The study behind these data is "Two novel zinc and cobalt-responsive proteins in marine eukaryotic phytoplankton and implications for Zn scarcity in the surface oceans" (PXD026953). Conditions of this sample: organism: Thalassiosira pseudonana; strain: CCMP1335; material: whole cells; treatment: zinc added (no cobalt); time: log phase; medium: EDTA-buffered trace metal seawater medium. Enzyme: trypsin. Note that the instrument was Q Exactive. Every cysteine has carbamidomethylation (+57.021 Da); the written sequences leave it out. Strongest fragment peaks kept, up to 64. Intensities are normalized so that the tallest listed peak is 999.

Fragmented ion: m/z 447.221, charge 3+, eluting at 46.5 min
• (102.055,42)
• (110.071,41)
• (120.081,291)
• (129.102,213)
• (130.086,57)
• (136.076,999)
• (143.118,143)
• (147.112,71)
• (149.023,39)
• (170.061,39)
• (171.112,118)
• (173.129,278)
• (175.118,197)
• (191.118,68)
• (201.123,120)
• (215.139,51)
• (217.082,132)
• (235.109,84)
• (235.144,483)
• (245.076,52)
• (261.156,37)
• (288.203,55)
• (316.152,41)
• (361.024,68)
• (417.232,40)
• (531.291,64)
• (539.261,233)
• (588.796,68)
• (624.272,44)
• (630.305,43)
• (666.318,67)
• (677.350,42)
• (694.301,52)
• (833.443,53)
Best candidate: YVDESSKNELR
How sure: 99%
Modifications: none | Formula: C56H90N16O22 | Monoisotopic mass: 1338.6416 Da | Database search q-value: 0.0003
Ion assignments: immonium E = 102.055 | immonium Y = 136.076 | y1 = 175.118 | internal-ES = 217.082 | a2 = 235.144 | internal-DE = 245.076 | y2 = 288.203 | y7++ = 417.232 | y4 = 531.291 | y9++ = 539.261 | y10++ = 588.796 | y7 = 833.443